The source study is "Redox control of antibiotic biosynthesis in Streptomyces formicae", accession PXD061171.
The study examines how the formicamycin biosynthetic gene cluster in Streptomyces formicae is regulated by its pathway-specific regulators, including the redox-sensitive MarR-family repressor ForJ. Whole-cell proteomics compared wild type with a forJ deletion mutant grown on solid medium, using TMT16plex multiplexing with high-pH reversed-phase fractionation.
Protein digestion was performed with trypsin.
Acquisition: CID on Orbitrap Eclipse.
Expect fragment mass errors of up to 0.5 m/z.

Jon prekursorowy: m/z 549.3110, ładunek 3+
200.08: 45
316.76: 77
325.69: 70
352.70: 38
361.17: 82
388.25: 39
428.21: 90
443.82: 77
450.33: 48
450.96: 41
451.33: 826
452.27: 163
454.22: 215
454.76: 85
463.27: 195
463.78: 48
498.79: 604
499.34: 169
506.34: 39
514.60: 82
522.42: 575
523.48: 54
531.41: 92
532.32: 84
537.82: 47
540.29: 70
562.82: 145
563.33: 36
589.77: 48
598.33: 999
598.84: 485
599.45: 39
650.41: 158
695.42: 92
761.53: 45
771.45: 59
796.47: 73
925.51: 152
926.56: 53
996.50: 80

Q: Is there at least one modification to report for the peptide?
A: Yes. The peptide carries the following: a TMTpro tag on the N-terminus and a TMTpro tag on K9.

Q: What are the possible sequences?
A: [TMTpro]-FGWTEAQAK[TMTpro] [very high]

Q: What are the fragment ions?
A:
| m/z | ion |
|---|---|
| 325.69 | y3++ |
| 361.17 | y4++ |
| 451.33 | y1 |
| 454.22 | b5-H2O++ |
| 463.27 | b5++ |
| 498.79 | b6++ |
| 522.42 | y2 |
| 523.48 | y2 13C |
| 562.82 | b7++ |
| 598.33 | b8++ or y8++ |
| 650.41 | y3 |
| 695.42 | b3 |
| 796.47 | b4 |
| 925.51 | b5 |
| 926.56 | b5 13C |
| 996.50 | b6 |

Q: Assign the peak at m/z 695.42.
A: The peak at m/z 695.42 is assigned to b3, which represents the first 3 residues (FGW), charge 1+.

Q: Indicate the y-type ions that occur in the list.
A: y1, y2, y3 and y4.

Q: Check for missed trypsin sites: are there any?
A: No site was missed.

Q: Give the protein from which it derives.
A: Dihydrolipoyl dehydrogenase (KY5_0322, A0A291Q0T0), residues 361 to 369.